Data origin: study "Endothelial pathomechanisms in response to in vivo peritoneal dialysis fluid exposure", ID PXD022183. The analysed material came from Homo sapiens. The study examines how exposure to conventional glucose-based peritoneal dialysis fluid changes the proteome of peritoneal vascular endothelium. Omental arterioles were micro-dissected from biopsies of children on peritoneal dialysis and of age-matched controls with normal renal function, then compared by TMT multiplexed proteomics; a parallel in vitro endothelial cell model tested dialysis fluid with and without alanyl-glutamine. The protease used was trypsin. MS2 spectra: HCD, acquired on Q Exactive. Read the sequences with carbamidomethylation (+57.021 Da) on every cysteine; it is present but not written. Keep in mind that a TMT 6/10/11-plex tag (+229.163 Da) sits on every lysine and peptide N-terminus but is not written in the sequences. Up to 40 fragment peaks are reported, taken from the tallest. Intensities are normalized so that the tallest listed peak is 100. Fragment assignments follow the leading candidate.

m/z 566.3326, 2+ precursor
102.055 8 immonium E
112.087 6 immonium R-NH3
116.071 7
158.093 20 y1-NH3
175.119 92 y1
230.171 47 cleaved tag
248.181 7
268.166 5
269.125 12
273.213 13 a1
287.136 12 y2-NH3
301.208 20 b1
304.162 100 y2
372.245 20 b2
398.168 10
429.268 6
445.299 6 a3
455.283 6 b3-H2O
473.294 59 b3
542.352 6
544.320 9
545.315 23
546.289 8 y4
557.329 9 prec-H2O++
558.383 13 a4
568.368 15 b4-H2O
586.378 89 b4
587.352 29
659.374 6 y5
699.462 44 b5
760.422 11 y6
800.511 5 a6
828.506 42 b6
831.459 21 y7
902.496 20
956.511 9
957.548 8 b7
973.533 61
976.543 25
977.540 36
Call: AATIIEER
Posterior probability: 0.99
Molecular formula: C46[13C]4H87N12[15N]O16 | Theoretical neutral mass: 1130.6498 Da | Precursor mass error: +0.7 ppm | Bonds covered: 7 of 7 | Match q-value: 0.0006 | Observed mass: 1130.651 Da